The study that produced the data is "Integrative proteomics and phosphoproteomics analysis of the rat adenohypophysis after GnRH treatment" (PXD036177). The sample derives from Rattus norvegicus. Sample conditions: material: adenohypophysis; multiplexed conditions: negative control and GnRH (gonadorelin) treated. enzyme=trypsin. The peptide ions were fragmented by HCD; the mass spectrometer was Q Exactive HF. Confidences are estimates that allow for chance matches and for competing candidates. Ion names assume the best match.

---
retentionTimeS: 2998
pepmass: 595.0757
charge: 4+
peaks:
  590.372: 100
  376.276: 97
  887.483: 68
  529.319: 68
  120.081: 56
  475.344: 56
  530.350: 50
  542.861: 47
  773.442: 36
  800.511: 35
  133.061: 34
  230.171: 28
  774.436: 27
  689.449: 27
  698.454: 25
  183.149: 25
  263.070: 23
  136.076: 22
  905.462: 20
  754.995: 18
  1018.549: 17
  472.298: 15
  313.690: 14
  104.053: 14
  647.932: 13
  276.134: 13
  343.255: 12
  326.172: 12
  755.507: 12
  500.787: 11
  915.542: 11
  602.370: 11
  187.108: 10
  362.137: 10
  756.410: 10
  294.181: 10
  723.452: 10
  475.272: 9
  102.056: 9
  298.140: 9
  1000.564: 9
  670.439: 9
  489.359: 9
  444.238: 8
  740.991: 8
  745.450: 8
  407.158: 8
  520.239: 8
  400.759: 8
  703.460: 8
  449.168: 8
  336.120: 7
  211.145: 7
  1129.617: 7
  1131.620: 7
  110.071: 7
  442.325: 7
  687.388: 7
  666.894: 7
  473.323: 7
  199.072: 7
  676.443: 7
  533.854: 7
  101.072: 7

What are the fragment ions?
102.056 E immonium | 104.053 M immonium | 120.081 F immonium | 183.149 int. PI-28 | 187.108 int. SV | 211.145 int. PI | 230.171 cleaved tag | 263.070 int. M[Oxidation]D | 326.172 int. DPI | 343.255 b1 | 362.137 int. VM[Oxidation]D | 376.276 y1 | 400.759 y5^2+ | 449.168 int. SVM[Oxidation]D | 472.298 b2 | 475.344 y2 | 529.319 b3 | 590.372 y3 | 703.460 y4 | 745.450 a5 | 773.442 b5 | 800.511 y5 | 887.483 b6 | 915.542 y6 | 1000.564 b7 | 1129.617 b8

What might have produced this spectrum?
[TMT6plex]-LEGPFNIESVM[Oxidation]DPIDVK[TMT6plex] (prob. 99%)